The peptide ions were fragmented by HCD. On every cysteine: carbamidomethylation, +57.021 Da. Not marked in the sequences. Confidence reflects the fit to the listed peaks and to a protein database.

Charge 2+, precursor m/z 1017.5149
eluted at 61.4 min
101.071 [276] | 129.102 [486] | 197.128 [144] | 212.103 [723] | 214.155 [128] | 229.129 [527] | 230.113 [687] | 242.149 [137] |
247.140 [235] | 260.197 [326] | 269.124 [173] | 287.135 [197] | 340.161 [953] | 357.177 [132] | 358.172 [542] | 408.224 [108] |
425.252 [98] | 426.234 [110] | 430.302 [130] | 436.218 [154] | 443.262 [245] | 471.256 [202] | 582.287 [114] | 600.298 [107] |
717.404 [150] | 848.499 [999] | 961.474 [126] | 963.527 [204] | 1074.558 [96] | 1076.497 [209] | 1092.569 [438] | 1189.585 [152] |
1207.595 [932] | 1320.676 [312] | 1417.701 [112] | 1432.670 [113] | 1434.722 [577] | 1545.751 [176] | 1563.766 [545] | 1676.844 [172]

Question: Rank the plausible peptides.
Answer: AGTQIENIDEDFRDGLKL - 0.99

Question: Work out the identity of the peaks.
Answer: a2 (101.071), b3-H2O (212.103), internal QI-CO (214.155), b3 (230.113), internal QI (242.149), y2 (260.197), internal GTQ-H2O (269.124), internal GTQ (287.135), b4-H2O (340.161), internal IEN (357.177), b4 (358.172), y4 (430.302), a5 (443.262), b5 (471.256), b6-H2O (582.287), b6 (600.298), y7 (848.499), y8 (963.527), y9-H2O (1074.558), y9 (1092.569), y10-H2O (1189.585), y10 (1207.595), y11 (1320.676), y12-NH3 (1417.701), y12 (1434.722), y13-H2O (1545.751), y13 (1563.766), y14 (1676.844)